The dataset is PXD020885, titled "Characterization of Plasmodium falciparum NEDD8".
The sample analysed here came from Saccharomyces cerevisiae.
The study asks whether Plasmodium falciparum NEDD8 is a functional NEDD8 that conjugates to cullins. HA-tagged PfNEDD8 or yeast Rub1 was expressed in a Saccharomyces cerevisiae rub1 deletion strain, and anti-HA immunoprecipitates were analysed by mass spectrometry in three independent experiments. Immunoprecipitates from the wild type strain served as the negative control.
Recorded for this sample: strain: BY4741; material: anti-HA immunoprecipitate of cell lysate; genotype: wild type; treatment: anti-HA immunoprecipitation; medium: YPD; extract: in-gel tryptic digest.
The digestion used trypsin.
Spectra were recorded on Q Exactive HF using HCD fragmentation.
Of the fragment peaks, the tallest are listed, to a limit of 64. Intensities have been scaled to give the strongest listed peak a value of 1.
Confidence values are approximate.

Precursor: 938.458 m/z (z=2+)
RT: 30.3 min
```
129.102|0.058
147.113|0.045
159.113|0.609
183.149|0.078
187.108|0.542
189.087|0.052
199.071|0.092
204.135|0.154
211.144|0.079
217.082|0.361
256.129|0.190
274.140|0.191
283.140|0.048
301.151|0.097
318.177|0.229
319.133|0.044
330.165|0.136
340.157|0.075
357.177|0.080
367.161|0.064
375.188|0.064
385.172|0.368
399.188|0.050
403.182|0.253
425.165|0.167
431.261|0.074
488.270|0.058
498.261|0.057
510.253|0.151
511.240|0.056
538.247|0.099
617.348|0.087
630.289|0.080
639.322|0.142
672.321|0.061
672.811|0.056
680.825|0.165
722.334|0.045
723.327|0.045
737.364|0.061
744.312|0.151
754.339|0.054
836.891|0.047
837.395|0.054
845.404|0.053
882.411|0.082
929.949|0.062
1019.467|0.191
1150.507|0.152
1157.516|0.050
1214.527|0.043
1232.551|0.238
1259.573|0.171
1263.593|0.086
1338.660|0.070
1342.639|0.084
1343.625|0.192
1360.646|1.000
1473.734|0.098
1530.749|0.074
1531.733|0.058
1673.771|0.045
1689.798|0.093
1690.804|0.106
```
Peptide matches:
* SVSELPIMHQDWLNGK plus a sodium ion in place of a proton (+21.982 Da), site not determined - fairly confident
Measured neutral mass: 1874.901 Da
Fragment annotation: 147.113 -> y1; 204.135 -> y2; 318.177 -> y3; 431.261 -> y4; 882.411 -> y7; 1019.467 -> y8; 1150.507 -> y9; 1263.593 -> y10; 1360.646 -> y11; 680.825 -> y11++; 1473.734 -> y12; 737.364 -> y12++; 1689.798 -> y14; 845.404 -> y14++; 187.108 -> b2; 274.140 -> b3; 403.182 -> b4; 1259.573 -> b11; 630.289 -> b11++; 723.327 -> b12++; 836.891 -> b14++; 129.102 -> y1-H2O; 301.151 -> y3-NH3; 1342.639 -> y11-H2O; 1343.625 -> y11-NH3; 256.129 -> b3-H2O; 385.172 -> b4-H2O; 498.261 -> b5-H2O; 159.113 -> a2; 375.188 -> a4; 929.949 -> parent-NH3++; 183.149 -> internal-LP-CO; 189.087 -> internal-SE-CO; 199.071 -> internal-SE-H2O; 211.144 -> internal-LP; 217.082 -> internal-SE; 330.165 -> internal-SEL; 510.253 -> internal-IMHQ; 744.312 -> internal-PIMHQD[Cation:Na]; 837.395 -> b14++ isotope; 1690.804 -> y14 isotope